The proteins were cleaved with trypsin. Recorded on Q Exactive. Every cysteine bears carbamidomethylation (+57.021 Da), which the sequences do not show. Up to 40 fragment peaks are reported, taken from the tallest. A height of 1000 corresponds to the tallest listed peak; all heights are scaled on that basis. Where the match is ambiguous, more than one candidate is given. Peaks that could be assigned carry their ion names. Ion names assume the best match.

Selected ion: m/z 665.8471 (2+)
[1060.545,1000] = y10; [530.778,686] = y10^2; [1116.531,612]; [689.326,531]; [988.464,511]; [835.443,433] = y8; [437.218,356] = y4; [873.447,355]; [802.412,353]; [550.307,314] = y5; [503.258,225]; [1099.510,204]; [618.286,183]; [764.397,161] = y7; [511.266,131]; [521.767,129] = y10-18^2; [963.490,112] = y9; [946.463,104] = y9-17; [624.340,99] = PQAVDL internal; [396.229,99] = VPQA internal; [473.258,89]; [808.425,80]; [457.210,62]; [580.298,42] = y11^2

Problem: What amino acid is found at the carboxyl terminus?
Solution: H, that is, histidine.

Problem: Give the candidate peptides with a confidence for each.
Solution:
1. GNVPQAVDLPSPH, 99%

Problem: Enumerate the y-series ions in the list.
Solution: y4, y5, y7, y8, y9, y10 and y11.